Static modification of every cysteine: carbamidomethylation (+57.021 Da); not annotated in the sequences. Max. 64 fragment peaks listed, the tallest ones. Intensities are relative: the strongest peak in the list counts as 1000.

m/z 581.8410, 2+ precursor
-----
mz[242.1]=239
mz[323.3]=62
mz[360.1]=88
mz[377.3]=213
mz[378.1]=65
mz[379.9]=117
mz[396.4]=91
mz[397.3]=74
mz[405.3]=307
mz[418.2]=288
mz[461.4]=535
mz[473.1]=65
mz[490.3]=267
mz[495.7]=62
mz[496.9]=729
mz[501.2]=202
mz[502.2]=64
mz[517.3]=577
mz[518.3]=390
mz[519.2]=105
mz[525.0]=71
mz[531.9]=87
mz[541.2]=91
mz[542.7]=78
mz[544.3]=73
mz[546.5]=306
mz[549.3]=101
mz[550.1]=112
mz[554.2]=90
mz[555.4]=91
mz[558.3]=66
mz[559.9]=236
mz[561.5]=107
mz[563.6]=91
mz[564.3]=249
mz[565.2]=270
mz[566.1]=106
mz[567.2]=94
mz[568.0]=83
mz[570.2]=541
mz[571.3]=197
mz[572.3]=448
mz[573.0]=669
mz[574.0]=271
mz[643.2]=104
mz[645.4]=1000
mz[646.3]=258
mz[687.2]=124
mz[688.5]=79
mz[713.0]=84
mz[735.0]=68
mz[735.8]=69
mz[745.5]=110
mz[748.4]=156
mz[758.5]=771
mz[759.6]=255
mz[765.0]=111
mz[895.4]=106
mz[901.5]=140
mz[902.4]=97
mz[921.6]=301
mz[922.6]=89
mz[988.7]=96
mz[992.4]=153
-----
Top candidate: GLAYIKVNER, 0.99
Modified residues: none | Molecular formula: C52H87N15O15 | Monoisotopic mass: 1161.6506 Da | Mass error: +14.5 ppm | Order not shown by the fragments: G1-L2, N8-E9
Fragment assignments:
242.1 b3+
323.3 y5++
377.3 a4+
379.9 y6++
405.3 b4+
418.2 y3+
461.4 y7++
490.3 a5+
496.9 y8++
517.3 y4+
544.3 y9-H2O++
573.0 parent-H2O++
645.4 y5+
745.5 b7+
758.5 y6+
759.6 y6+ 13C
921.6 y7+
922.6 y7+ 13C
988.7 b9+
992.4 y8+

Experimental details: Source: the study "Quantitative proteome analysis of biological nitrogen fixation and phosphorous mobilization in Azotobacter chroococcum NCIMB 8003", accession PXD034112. The sample: organism: Azotobacter chroococcum; strain: NCIMB 8003; material: cells. Peptides were produced with trypsin as the protease. Run on Orbitrap Fusion, fragmented with CID. Expect fragment mass errors of up to 0.5 m/z.